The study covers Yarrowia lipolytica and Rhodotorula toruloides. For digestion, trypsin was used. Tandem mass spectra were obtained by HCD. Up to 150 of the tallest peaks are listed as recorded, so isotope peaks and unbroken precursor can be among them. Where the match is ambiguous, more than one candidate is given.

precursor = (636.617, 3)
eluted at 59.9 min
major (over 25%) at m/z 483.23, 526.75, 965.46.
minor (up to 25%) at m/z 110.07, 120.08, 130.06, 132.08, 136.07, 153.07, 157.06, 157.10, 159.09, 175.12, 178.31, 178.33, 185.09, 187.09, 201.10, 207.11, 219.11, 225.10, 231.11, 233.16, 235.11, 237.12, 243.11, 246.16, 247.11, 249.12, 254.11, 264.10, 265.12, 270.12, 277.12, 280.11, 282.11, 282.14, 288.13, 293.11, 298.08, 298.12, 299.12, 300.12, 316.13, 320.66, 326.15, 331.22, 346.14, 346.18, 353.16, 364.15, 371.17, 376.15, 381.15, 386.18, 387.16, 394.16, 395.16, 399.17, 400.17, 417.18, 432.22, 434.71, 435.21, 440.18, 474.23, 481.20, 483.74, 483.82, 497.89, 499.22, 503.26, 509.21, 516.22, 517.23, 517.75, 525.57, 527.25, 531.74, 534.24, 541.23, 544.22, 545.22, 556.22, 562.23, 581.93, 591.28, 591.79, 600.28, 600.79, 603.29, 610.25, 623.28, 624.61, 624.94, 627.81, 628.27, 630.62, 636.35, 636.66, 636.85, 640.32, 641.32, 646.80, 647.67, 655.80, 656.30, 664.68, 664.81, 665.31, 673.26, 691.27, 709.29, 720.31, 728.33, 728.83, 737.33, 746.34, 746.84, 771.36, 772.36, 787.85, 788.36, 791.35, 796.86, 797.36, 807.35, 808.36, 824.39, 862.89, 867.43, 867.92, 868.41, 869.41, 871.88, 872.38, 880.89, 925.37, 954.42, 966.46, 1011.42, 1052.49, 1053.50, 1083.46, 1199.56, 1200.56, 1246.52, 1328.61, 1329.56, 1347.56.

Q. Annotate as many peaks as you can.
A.
110.07,H immonium
120.08,F immonium
136.07,Y immonium
157.10,internal SP-CO
159.09,W immonium
175.12,y(1)
185.09,internal SP
207.11,internal FS-CO
235.11,internal FS
237.12,internal TY-CO
246.16,y(2)
247.11,internal TY-H2O
249.12,internal EF-CO
265.12,internal TY
277.12,internal EF
282.14,internal SPP
288.13,a(2)
293.11,internal YE
298.12,b(2)-H2O
299.12,b(2)-H2O isotope
316.13,b(2)
320.66,y(6)++
326.15,internal PPM
346.14,internal EFS-H2O
364.15,internal EFS
376.15,internal TYE-H2O
386.18,y(7)++
394.16,internal TYE
395.16,internal HAGE
399.17,b(3)-H2O
400.17,b(3)-H2O isotope
417.18,b(3)
432.22,y(4)
434.71,y(8)++
435.21,y(8)++ isotope
440.18,internal YEF
474.23,y(9)-H2O++
483.23,y(9)++
483.74,y(9)++ isotope
497.89,y(13)+++
503.26,y(5)
517.75,y(10)-H2O++
526.75,y(10)++
527.25,y(10)++ isotope
541.23,internal TYEF
562.23,b(4)-H2O
591.28,y(11)-H2O++
591.79,y(11)-H2O++ isotope
600.28,y(11)++
600.79,y(11)++ isotope
623.28,y(6)-NH3
640.32,y(6)
641.32,y(6) isotope
655.80,y(12)-H2O++
656.30,y(12)-H2O++ isotope
664.81,y(12)++
665.31,y(12)++ isotope
691.27,b(5)-H2O
737.33,y(13)-H2O++
746.34,y(13)++
746.84,y(13)++ isotope
771.36,y(7)
772.36,y(7) isotope
787.85,y(14)-H2O++
796.86,y(14)++
797.36,y(14)++ isotope
868.41,y(8)
869.41,y(8) isotope
880.89,y(15)-H2O++
925.37,b(7)-H2O
954.42,parent++
965.46,y(9)
966.46,y(9) isotope
1052.49,y(10)
1053.50,y(10) isotope
1199.56,y(11)
1200.56,y(11) isotope
1328.61,y(12)

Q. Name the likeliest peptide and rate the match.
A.
* EWTYEFSPPMHAGEAR, 99%